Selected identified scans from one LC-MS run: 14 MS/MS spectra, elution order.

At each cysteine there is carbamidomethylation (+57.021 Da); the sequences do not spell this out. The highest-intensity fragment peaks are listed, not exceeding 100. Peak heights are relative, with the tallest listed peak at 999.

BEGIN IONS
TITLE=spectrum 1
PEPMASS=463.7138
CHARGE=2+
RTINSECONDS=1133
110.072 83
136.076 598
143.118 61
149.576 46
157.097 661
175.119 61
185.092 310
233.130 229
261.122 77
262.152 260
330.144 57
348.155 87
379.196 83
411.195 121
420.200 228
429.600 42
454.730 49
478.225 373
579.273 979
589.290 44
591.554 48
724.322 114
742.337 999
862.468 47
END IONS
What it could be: {"SPYTSESR": "99%"}
Assigned peaks: Imm-Y (136.076), a2 (157.097), y1 (175.119), b2 (185.092), PY-CO internal (233.130), PY internal (261.122), y2 (262.152), b3-H2O (330.144), b3 (348.155), y7-H2O²⁺ (411.195), y7²⁺ (420.200), y4 (478.225), y5 (579.273), y6-H2O (724.322), y6 (742.337)

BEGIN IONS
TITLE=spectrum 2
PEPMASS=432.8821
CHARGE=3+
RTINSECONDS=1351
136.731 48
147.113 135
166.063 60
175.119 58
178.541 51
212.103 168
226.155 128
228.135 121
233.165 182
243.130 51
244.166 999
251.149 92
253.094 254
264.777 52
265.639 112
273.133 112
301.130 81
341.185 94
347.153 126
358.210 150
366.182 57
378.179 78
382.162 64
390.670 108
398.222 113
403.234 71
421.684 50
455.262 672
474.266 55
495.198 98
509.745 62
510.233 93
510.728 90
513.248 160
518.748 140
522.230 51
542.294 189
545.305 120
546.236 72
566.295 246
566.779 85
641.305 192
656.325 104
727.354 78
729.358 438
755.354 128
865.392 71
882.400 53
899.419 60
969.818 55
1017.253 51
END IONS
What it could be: {"FIHDQNSPNPK": "99%"}
Assigned peaks: y1 (147.113), PN internal (212.103), y2-H2O (226.155), y4²⁺ (228.135), a2 (233.165), y2 (244.166), IH internal (251.149), HD internal (253.094), y3-NH3 (341.185), y3 (358.210), b6²⁺ (378.179), b3 (398.222), y4 (455.262), HDQN internal (495.198), y9-H2O²⁺ (509.745), y9-NH3²⁺ (510.233), b4 (513.248), y9²⁺ (518.748), y5 (542.294), y10-NH3²⁺ (566.779), b5 (641.305), a6 (727.354), b6 (755.354), y8-NH3 (882.400), y8 (899.419)

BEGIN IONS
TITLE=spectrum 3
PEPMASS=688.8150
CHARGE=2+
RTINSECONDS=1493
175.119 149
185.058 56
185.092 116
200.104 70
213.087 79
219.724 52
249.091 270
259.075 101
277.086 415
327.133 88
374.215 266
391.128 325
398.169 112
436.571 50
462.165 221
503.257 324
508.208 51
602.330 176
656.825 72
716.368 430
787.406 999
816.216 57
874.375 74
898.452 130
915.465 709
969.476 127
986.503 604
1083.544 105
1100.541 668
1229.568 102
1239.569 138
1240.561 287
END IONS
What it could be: {"M[+15.9949]ENAQANVEAQR": "99%"}
Assigned peaks: y1 (175.119), AQ internal (200.104), b2-CH4SO (213.087), a2 (249.091), b2-H2O (259.075), b2 (277.086), b3-CH4SO (327.133), y3 (374.215), b3 (391.128), b4-CH4SO (398.169), b4 (462.165), y4 (503.257), y5 (602.330), y6 (716.368), y7 (787.406), b8 (874.375), y8 (915.465), y9-NH3 (969.476), y9 (986.503), y10 (1100.541)

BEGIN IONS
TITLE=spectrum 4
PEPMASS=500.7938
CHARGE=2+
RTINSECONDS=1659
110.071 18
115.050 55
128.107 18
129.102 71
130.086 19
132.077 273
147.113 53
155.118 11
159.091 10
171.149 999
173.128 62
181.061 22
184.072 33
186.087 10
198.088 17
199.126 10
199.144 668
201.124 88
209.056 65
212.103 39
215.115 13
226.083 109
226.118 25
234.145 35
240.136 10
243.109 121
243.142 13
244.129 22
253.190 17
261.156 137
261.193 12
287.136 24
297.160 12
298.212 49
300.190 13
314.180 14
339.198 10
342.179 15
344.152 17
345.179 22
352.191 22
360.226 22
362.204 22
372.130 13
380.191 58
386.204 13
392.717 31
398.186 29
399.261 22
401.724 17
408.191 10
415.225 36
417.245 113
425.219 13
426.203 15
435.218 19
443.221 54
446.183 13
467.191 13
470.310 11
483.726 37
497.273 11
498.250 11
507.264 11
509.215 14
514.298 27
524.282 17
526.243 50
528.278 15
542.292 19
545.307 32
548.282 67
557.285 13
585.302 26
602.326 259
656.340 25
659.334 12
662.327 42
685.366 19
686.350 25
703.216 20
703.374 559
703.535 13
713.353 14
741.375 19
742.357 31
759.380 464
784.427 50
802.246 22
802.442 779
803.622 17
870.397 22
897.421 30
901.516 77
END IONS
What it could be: {"VVVTGQGVNK": "99%"}
Assigned peaks: y1-H2O (129.102), y1-NH3 (130.086), y1 (147.113), a2 (171.149), VT-CO internal (173.128), GQ internal (186.087), b2 (199.144), VT internal (201.124), GQG internal (243.109), y2-NH3 (244.129), y2 (261.156), TGQ internal (287.136), b3 (298.212), VVT internal (300.190), GQGV internal (342.179), y7²⁺ (352.191), y3 (360.226), VTGQ internal (386.204), y8-H2O²⁺ (392.717), b4 (399.261), y8²⁺ (401.724), y4 (417.245), y5-NH3 (528.278), y5 (545.307), y6-NH3 (585.302), y6 (602.326), y7-H2O (685.366), y7-NH3 (686.350), y7 (703.374), y8-H2O (784.427), y8 (802.442), y9 (901.516)

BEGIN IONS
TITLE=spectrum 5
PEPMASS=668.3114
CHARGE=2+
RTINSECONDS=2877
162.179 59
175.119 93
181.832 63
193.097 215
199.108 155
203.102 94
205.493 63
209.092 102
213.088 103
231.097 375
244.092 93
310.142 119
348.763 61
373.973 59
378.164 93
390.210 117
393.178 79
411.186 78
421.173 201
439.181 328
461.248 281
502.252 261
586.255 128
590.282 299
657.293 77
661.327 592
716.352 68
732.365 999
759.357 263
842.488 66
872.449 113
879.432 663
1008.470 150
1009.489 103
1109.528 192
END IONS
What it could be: {"EPTEFAAEASQR": "99%"}
Assigned peaks: y1 (175.119), a2 (199.108), TE-CO internal (203.102), b2-H2O (209.092), TE-H2O internal (213.088), TE internal (231.097), b3-H2O (310.142), TEF internal (378.164), y3 (390.210), b4-H2O (439.181), y4 (461.248), b5-H2O (586.255), b6-H2O (657.293), y6 (661.327), y7 (732.365), y8 (879.432), y9 (1008.470), y10 (1109.528)

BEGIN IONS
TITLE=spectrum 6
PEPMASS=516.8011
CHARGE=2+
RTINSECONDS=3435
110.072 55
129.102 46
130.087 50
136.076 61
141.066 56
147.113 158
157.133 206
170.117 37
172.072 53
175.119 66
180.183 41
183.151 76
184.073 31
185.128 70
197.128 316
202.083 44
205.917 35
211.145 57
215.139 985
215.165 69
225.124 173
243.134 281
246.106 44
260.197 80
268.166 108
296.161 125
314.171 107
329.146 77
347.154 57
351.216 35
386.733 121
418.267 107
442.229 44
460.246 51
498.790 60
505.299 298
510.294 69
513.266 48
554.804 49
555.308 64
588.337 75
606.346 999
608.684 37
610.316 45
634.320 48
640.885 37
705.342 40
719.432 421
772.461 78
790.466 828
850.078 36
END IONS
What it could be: {"ELALTSGTIK": "99%"}
Assigned peaks: y1-H2O (129.102), y1-NH3 (130.087), y1 (147.113), LA-CO internal (157.133), LA internal (185.128), a2 (215.139), b2-H2O (225.124), b2 (243.134), TSG internal (246.106), y2 (260.197), b3-H2O (296.161), b3 (314.171), TSGT internal (347.154), y7-H2O²⁺ (351.216), y8-H2O²⁺ (386.733), y4 (418.267), y5 (505.299), b5-H2O (510.294), y6-H2O (588.337), y6 (606.346), y7 (719.432), y8-H2O (772.461), y8 (790.466)

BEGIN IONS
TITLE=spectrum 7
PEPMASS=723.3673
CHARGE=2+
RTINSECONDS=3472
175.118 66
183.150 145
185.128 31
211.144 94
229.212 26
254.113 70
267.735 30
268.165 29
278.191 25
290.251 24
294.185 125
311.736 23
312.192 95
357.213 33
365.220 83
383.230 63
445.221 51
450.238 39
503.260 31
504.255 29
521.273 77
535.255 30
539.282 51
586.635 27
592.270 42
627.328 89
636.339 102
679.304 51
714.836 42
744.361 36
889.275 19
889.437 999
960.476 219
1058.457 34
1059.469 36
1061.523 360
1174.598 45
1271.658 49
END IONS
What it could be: {"SSPLTAPLSGSASDR": "99%"}
Assigned peaks: y1 (175.118), PL-CO internal (183.150), PL internal (211.144), b3-H2O (254.113), PLT internal (312.192), PLTA internal (383.230), y9²⁺ (445.221), y5 (535.255), b6-H2O (539.282), y6 (592.270), y13-H2O²⁺ (627.328), y13²⁺ (636.339), y7 (679.304), y9 (889.437), y10 (960.476), y11 (1061.523), y12 (1174.598), y13 (1271.658)

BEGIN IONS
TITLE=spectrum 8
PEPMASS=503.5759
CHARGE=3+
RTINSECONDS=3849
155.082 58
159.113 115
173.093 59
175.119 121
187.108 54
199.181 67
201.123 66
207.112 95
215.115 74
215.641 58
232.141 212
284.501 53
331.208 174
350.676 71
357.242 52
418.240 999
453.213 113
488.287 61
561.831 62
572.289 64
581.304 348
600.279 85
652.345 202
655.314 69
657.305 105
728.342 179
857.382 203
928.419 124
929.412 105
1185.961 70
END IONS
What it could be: {"SDLHFGAEAYSVGR": "99%"}
Assigned peaks: SV-CO internal (159.113), y1 (175.119), SV internal (187.108), y2-NH3 (215.115), y2 (232.141), y3 (331.208), y4 (418.240), b4 (453.213), y5 (581.304), b5 (600.279), y6 (652.345), b6 (657.305), b7 (728.342), b8 (857.382), b9 (928.419)

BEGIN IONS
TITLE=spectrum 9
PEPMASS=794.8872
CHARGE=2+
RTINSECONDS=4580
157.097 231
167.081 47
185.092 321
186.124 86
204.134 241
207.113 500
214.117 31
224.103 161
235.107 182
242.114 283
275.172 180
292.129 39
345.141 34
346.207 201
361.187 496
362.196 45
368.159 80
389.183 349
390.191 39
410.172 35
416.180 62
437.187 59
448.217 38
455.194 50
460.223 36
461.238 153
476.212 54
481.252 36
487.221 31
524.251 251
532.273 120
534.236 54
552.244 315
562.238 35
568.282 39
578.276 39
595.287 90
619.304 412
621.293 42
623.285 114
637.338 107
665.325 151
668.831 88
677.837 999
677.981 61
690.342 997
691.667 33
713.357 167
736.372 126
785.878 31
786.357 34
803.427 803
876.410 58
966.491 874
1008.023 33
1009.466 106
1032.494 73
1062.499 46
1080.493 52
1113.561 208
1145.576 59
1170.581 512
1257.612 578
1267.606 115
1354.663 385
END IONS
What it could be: {"YAPSGFYIASADAAGK": "99%"}
Assigned peaks: PS-CO internal (157.097), PS-H2O internal (167.081), PS internal (185.092), y2-H2O (186.124), y2 (204.134), a2 (207.113), PSG-H2O internal (224.103), b2 (235.107), PSG internal (242.114), y3 (275.172), SGF internal (292.129), ASAD internal (345.141), y4 (346.207), GFY internal (368.159), PSGF internal (389.183), a5 (448.217), SGFY internal (455.194), y5 (461.238), b5 (476.212), y6 (532.273), PSGFY internal (552.244), a6 (595.287), y7 (619.304), b6 (623.285), y14-H2O²⁺ (668.831), y14²⁺ (677.837), y8 (690.342), y15²⁺ (713.357), parent-H2O²⁺ (785.878), b7 (786.357), y9 (803.427), y10 (966.491), y11 (1113.561), y12 (1170.581), y13 (1257.612), y14 (1354.663)

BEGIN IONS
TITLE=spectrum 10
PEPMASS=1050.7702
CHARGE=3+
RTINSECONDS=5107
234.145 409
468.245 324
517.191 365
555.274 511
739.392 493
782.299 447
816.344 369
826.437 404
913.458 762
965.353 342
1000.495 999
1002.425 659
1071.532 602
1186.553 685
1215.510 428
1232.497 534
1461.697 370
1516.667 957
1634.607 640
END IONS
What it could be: {"DNDVRESWDDDDTAGGDTDASSSLASSFSK": "90%"}
Assigned peaks: y2 (234.145), y4 (468.245), y5 (555.274), y7 (739.392), b13²⁺ (782.299), b7 (816.344), y8 (826.437), y9 (913.458), y10 (1000.495), b8 (1002.425), y11 (1071.532), y12 (1186.553), b10 (1232.497), y16 (1516.667), b14 (1634.607)

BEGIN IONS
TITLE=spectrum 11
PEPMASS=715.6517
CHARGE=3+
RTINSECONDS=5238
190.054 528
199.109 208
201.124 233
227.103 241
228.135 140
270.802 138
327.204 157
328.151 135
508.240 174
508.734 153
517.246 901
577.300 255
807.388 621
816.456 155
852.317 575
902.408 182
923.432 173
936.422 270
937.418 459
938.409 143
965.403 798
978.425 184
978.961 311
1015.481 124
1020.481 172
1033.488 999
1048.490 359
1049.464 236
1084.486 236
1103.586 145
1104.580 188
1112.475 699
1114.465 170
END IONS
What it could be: {"[+42.0106]-M[+15.9949]EDDRFLFPETESQSQK": "90%"}
Assigned peaks: b1 (190.054), PE-CO internal (199.109), PE internal (227.103), PET internal (328.151), y9-H2O²⁺ (508.240), y9-NH3²⁺ (508.734), y9²⁺ (517.246), y5 (577.300), y7 (807.388), b6 (852.317), y8 (936.422), a7 (937.418), b7 (965.403), y9-H2O (1015.481), y9 (1033.488), a8 (1084.486), b8 (1112.475)

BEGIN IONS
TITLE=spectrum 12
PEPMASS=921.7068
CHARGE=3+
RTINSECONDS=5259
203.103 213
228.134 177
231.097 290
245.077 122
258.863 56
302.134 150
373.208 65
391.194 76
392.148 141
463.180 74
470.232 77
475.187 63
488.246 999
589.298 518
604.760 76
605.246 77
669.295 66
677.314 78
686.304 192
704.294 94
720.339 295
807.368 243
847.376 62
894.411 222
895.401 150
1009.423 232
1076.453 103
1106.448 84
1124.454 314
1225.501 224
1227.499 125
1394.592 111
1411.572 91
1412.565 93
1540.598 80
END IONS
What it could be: {"TEATDSVQDEFEDATDDSSMTPSER": "99%"}
Assigned peaks: a2 (203.103), VQ internal (228.134), b2 (231.097), DE internal (245.077), b3 (302.134), y3 (391.194), DEF internal (392.148), FEDA internal (463.180), y4-H2O (470.232), y4 (488.246), y5 (589.298), b6 (605.246), b7-H2O (686.304), y6 (720.339), y7 (807.368), y8 (894.411), y9 (1009.423), b10 (1076.453), y10-H2O (1106.448), y10 (1124.454), y11 (1225.501), y13 (1411.572), y13 M+1 (1412.565), y14 (1540.598)

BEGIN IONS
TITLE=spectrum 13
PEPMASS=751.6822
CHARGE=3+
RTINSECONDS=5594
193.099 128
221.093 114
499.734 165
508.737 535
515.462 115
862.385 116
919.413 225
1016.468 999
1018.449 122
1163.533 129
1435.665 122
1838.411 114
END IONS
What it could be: {"GYVDTISPDAAFPGSEDNLER": "90%"}
Assigned peaks: a2 (193.099), b2 (221.093), y9-H2O²⁺ (499.734), y9²⁺ (508.737), y7 (862.385), y8 (919.413), y9 (1016.468), y10 (1163.533)

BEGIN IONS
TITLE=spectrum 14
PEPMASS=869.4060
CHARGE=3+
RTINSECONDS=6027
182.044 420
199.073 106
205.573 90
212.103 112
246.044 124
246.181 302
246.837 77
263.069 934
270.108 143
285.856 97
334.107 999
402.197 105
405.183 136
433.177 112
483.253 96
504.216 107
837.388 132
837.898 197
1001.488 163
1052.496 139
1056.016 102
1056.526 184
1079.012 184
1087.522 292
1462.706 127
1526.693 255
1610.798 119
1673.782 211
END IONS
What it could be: {"DM[+15.9949]AVATGATVFGDEAEM[+15.9949]FKLEDVK": "90%"}
Assigned peaks: b2-CH4SO (199.073), y2 (246.181), b2 (263.069), b3-CH4SO (270.108), b3 (334.107), a4 (405.183), b4 (433.177), b5 (504.216), y14²⁺ (837.388), y18²⁺ (1001.488), y20-NH3²⁺ (1079.012), y20²⁺ (1087.522), y13-CH4SO (1462.706), y13 (1526.693), y14 (1673.782)

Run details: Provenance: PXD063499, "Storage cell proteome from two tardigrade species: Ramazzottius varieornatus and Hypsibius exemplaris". Species in the dataset: Ramazzottius varieornatus and Hypsibius exemplaris. Two tardigrade species with different desiccation tolerance were compared by proteomics of their isolated storage cells, aiming to identify protein differences that could explain the tolerance disparity. Storage cells were isolated from starved adult animals of each species. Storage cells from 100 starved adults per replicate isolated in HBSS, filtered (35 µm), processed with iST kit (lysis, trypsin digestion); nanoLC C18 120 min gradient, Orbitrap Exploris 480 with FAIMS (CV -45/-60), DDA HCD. The peptides result from digestion with trypsin. Fragment spectra were generated by HCD and measured on Orbitrap Exploris 480.